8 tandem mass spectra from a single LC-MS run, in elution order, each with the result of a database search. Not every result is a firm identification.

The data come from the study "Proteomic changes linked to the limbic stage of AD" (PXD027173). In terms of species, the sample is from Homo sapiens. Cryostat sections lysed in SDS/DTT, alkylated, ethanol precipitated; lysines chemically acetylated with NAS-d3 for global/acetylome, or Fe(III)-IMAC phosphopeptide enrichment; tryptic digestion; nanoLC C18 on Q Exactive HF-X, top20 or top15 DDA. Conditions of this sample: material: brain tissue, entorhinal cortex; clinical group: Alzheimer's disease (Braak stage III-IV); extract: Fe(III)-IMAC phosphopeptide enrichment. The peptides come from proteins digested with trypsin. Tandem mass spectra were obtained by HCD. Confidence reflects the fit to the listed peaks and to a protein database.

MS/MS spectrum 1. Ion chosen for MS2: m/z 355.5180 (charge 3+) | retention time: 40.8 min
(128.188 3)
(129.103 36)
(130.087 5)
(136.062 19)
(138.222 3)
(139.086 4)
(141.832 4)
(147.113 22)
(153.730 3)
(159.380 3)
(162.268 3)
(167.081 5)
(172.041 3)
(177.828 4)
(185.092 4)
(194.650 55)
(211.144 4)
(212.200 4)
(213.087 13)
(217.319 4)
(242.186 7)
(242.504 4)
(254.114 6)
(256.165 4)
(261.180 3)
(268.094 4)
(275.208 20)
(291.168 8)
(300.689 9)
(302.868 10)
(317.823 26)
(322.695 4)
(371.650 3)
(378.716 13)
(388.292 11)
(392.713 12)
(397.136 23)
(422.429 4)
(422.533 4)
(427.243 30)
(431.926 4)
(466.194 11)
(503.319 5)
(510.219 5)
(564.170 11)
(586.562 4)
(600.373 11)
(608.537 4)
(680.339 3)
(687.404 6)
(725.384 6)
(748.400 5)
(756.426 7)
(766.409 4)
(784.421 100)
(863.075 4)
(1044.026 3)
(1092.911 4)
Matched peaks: [(147.113, "y1 +K"), (275.208, "y2 +K"), (388.292, "y3 +L"), (194.650, "y3^2"), (503.319, "y4 +D"), (600.373, "y5 +P"), (300.689, "y5^2"), (687.404, "y6 +S"), (317.823, "y8^3 +PS(+79.97)"), (211.144, "b2 +IP"), (129.103, "y1-H2O"), (130.087, "y1-NH3"), (756.426, "y7-H3PO4"), (378.716, "y7-H3PO4^2"), (427.243, "y8-H3PO4^2"), (564.170, "internal-PS(+79.97)SPD")]
Leading candidate: IPS(+79.97)SPDLKK (95%)
Share of listed intensity explained: 45%; Organism: Homo sapiens

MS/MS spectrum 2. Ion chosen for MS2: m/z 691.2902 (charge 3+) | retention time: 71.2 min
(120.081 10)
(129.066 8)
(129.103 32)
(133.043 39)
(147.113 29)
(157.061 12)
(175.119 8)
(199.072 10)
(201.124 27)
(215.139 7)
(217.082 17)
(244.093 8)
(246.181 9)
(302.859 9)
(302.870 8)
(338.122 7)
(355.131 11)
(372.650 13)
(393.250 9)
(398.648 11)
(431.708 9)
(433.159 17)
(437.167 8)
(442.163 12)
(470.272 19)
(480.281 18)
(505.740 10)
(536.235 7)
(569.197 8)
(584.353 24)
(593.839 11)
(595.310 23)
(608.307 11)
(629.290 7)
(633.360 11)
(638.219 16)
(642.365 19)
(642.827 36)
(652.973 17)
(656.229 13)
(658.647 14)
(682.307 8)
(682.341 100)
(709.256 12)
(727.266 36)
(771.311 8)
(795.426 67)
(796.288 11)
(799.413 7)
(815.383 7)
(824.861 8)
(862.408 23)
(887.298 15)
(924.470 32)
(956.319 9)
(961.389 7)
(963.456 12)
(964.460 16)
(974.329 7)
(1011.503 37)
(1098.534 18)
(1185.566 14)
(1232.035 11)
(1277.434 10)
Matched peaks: [(147.113, "y1 +K"), (246.181, "y2 +V"), (393.250, "y3 +F"), (480.281, "y4 +S"), (595.310, "y5 +D"), (682.341, "y6 +S"), (795.426, "y7 +I"), (924.470, "y8 +E"), (1011.503, "y9 +S"), (1098.534, "y10 +S"), (1185.566, "y11 +S"), (569.197, "b5"), (656.229, "b6 +S"), (727.266, "b7 +A"), (887.298, "b8 +C(+57.02)"), (974.329, "b9 +S"), (1277.434, "b12 +SSE"), (129.103, "y1-H2O"), (638.219, "b6-H2O"), (629.290, "b7-H3PO4"), (709.256, "b7-H2O"), (956.319, "b9-H2O"), (199.072, "internal-SE-H2O"), (201.124, "internal-IS"), (217.082, "internal-SE"), (437.167, "internal-SDSF"), (120.081, "immonium F"), (133.043, "immonium C(cam)")]
Leading candidate: KS(+79.97)SDASAC(+57.02)SSSEISDSFVK (55%) or KSS(+79.97)DASAC(+57.02)SSSEISDSFVK (45%)
Organism: Homo sapiens

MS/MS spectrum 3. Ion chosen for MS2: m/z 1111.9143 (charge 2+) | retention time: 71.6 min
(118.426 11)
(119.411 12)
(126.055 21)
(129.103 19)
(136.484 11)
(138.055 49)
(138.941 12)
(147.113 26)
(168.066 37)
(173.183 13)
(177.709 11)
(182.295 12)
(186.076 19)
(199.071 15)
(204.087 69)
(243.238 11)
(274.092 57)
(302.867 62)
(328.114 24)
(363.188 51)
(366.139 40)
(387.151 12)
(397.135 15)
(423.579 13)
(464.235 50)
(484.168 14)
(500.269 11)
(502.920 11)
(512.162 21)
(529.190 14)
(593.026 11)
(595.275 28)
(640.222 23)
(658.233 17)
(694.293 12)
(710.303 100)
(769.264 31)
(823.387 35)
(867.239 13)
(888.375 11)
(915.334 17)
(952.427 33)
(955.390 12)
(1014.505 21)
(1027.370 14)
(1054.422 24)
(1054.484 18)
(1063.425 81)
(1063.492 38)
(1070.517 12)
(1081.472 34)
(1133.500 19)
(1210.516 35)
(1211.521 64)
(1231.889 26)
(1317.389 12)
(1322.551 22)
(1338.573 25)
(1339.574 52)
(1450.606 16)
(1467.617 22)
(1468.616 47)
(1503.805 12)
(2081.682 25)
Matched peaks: [(147.113, "y1 +K"), (363.188, "y3 +SE"), (464.235, "y4 +T"), (595.275, "y5 +M"), (710.303, "y6 +D"), (823.387, "y7 +I"), (952.427, "y8 +E"), (1081.472, "y9 +E"), (1210.516, "y10 +E"), (1338.573, "y11 +Q"), (1467.617, "y12 +E"), (129.103, "y1-H2O"), (199.071, "b2-H3PO4"), (328.114, "b3-H3PO4"), (658.233, "b6-H3PO4"), (867.239, "b7-H2O"), (915.334, "b8-H3PO4"), (387.151, "internal-EQE")]
Leading candidate: ES(+79.97)ESDQEQEEEIDMTSEK (55%) or ESES(+79.97)DQEQEEEIDMTSEK (40%)
Organism: Homo sapiens

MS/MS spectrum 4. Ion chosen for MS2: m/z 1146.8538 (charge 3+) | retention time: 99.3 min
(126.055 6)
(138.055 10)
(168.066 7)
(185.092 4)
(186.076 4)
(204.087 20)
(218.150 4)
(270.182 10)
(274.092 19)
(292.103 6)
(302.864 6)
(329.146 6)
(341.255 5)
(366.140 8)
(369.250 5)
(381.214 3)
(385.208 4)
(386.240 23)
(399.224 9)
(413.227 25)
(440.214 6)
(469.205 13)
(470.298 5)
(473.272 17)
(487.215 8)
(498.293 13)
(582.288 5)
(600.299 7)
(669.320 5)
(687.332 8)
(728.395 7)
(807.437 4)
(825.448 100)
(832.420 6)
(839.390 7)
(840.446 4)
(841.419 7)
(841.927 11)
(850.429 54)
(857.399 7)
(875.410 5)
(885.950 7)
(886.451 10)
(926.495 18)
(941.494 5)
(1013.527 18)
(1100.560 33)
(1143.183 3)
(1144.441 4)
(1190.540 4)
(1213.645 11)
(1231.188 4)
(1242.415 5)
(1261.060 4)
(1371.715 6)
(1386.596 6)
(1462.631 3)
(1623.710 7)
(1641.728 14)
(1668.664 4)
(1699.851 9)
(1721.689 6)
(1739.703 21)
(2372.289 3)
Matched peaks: [(218.150, "y2 +AK"), (386.240, "y4 +PA"), (473.272, "y5 +S"), (728.395, "y8 +PSA"), (825.448, "y9 +P"), (413.227, "y9^2"), (926.495, "y10 +T"), (1013.527, "y11 +S"), (1100.560, "y12 +S"), (1213.645, "y13 +L"), (1371.715, "y15 +GT"), (1699.851, "y19"), (850.429, "y19^2"), (885.950, "y20^2 +A"), (1641.728, "y35^2"), (270.182, "b3 +VGI"), (369.250, "b4 +V"), (498.293, "b5 +E"), (840.446, "b9"), (941.494, "b10 +T"), (1668.664, "b17"), (1739.703, "b18 +A"), (807.437, "y9-H2O"), (841.419, "y19-H2O^2"), (1462.631, "y32-NH3^2"), (1721.689, "b18-H2O"), (341.255, "a4"), (470.298, "a5"), (185.092, "internal-PS"), (329.146, "internal-PSGS"), (399.224, "internal-GIVE"), (440.214, "internal-PPSAS"), (487.215, "internal-PSGSGT"), (841.927, "y19-H2O^2 iso1"), (886.451, "y20^2 iso1")]
Leading candidate: VGIVEPSSATSGDS(+79.97)DDAAPSGSGTLSSTPPSASPAAK (55%) or VGIVEPSSATS(+79.97)GDSDDAAPSGSGTLSSTPPSASPAAK (40%)
Organism: Homo sapiens

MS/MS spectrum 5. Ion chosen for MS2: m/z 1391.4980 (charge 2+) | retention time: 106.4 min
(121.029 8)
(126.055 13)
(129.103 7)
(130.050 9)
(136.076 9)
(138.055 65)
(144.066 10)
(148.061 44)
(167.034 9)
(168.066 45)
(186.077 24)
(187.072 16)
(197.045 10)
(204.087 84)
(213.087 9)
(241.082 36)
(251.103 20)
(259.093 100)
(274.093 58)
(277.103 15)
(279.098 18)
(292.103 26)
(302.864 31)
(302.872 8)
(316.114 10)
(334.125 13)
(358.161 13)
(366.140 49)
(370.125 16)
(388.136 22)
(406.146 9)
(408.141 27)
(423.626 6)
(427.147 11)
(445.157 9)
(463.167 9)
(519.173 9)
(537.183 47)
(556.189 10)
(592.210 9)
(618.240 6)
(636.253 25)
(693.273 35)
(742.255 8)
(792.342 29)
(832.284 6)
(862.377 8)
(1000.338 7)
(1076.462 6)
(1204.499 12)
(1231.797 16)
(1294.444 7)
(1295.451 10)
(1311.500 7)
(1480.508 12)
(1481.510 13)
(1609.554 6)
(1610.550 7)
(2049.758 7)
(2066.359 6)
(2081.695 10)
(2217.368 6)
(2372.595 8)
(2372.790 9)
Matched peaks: nothing assigned
Leading candidate: not identified

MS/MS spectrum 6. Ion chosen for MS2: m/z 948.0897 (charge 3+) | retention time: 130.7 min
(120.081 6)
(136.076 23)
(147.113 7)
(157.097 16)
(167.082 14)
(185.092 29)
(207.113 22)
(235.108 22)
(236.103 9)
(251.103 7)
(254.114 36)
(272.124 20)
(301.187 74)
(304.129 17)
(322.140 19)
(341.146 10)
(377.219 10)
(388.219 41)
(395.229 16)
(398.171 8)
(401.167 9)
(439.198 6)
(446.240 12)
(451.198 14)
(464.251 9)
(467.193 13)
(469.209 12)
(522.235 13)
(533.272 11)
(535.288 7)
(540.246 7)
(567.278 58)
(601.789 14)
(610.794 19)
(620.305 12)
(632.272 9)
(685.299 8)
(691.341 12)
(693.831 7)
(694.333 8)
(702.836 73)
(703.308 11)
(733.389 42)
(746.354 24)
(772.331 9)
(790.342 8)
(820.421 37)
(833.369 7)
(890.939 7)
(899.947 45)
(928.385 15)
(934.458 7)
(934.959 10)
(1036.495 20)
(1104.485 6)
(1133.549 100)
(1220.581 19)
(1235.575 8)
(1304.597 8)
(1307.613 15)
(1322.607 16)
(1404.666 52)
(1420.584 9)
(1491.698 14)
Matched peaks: [(147.113, "y1 +K"), (301.187, "y3 +PG"), (388.219, "y4 +S"), (535.288, "y5 +F"), (733.389, "y7 +PT"), (820.421, "y8 +S"), (1036.495, "y10 +SE"), (1133.549, "y11 +P"), (567.278, "y11^2"), (1220.581, "y12 +S"), (610.794, "y12^2"), (1307.613, "y13 +S"), (1404.666, "y14 +P"), (702.836, "y14^2"), (1491.698, "y15 +S"), (746.354, "y15^2"), (899.947, "y18^2 +PPL"), (235.108, "b2 +AY"), (322.140, "b3 +S"), (632.272, "b5 +YF"), (703.308, "b6 +A"), (790.342, "b7 +S"), (601.789, "y12-H2O^2"), (693.831, "y14-H2O^2"), (890.939, "y18-H2O^2"), (934.458, "y19-H3PO4^2"), (304.129, "b3-H2O"), (467.193, "b4-H2O"), (685.299, "b6-H2O"), (772.331, "b7-H2O"), (1420.584, "b13-H2O"), (207.113, "a2"), (157.097, "internal-SP-CO"), (167.082, "internal-SP-H2O"), (185.092, "internal-SP"), (251.103, "internal-YS"), (254.114, "internal-SPS-H2O"), (272.124, "internal-SPS"), (395.229, "internal-PPLS"), (398.171, "internal-SYF"), (401.167, "internal-SPSE"), (469.209, "internal-SYFA"), (120.081, "immonium F"), (136.076, "immonium Y"), (694.333, "y14-H2O^2 iso1"), (934.959, "y19-H3PO4^2 iso1")]
Leading candidate: AYSYFASSS(+79.97)PPLSPSSPSESPTFSPGK (95%)
Share of listed intensity explained: 85%; Organism: Homo sapiens

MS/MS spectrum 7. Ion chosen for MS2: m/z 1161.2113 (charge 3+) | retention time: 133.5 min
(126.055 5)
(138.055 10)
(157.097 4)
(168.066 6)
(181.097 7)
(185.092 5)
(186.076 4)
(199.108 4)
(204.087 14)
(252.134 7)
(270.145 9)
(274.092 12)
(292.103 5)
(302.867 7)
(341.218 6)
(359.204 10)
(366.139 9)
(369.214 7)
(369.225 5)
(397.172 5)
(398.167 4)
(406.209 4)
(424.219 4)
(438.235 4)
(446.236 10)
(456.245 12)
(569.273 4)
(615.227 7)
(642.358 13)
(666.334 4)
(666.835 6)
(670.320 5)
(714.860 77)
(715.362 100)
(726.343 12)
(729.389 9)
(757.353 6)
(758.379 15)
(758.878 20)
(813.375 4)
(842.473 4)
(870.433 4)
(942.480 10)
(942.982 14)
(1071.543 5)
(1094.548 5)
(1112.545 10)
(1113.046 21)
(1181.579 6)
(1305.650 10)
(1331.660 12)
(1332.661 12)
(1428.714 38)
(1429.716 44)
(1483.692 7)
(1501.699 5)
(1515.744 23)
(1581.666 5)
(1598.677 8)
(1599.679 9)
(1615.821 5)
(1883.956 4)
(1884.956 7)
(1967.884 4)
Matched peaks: [(359.204, "y3 +PSR"), (446.236, "y4 +S"), (642.358, "y6 +PV"), (729.389, "y7 +S"), (842.473, "y8 +I"), (1071.543, "y11 +GGD"), (1331.660, "y13 +PY"), (666.334, "y13^2"), (1428.714, "y14 +P"), (714.860, "y14^2"), (1515.744, "y15 +S"), (758.379, "y15^2"), (1883.956, "y19"), (942.480, "y19^2"), (1598.677, "b15"), (424.219, "b5-H3PO4"), (252.134, "internal-PTA-H2O"), (270.145, "internal-PTA"), (369.214, "internal-PTAV"), (398.167, "internal-PGQD"), (456.245, "internal-PTAVS"), (666.835, "y13^2 iso1"), (715.362, "y14^2 iso1"), (758.878, "y15^2 iso1"), (942.982, "y19^2 iso1"), (1332.661, "y13 iso1"), (1429.716, "y14 iso1"), (1599.679, "b15 iso1"), (1884.956, "y19 iso1")]
Leading candidate: S(+79.97)SPGLYTSPGQDSLQPTAVSPPYGGDISPVSPSR (25%) or SSPGLY(+79.97)TSPGQDSLQPTAVSPPYGGDISPVSPSR (20%) or SSPGLYTS(+79.97)PGQDSLQPTAVSPPYGGDISPVSPSR (15%) or SS(+79.97)PGLYTSPGQDSLQPTAVSPPYGGDISPVSPSR (15%) or something else (25%)

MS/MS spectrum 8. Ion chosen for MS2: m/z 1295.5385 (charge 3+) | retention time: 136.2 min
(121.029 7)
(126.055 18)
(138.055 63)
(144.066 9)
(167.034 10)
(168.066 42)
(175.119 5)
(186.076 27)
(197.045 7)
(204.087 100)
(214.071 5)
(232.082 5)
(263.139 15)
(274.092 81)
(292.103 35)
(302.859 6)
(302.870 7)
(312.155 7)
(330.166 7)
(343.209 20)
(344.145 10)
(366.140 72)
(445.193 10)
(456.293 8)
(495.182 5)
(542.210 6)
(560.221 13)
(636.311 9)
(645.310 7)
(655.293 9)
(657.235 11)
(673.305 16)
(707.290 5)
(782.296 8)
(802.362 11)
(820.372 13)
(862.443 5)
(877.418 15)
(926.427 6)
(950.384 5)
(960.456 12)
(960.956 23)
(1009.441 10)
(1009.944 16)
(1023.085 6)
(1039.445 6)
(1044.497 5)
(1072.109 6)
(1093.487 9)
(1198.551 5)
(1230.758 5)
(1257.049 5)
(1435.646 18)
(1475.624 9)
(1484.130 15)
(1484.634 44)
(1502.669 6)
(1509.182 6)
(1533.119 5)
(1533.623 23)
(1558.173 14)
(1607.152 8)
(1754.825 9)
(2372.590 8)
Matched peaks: [(175.119, "y1 +R"), (343.209, "y3 +PA"), (456.293, "y4 +I"), (862.443, "y8"), (636.311, "y12^2"), (877.418, "y18^2"), (1009.441, "y20^2 +PS(+79.97)"), (1093.487, "y22^2 +PA"), (1533.119, "y29^2"), (330.166, "b3 +DTL"), (445.193, "b4 +D"), (560.221, "b5 +D"), (673.305, "b6 +L"), (820.372, "b7 +F"), (960.456, "y20-H3PO4^2"), (1044.497, "y22-H3PO4^2"), (1484.130, "y29-H3PO4^2"), (312.155, "b3-H2O"), (542.210, "b5-H2O"), (655.293, "b6-H2O"), (802.362, "b7-H2O"), (645.310, "a6"), (344.145, "internal-LDD"), (960.956, "y20-H3PO4^2 iso1"), (1009.944, "y20^2 iso1"), (1484.634, "y29-H3PO4^2 iso1")]
Leading candidate: DTLDDLFPNEDEQS(+79.97)PAPS(+79.97)PGGGDVSGQHGGYEIPAR (90%)
Share of listed intensity explained: 31%; Organism: Homo sapiens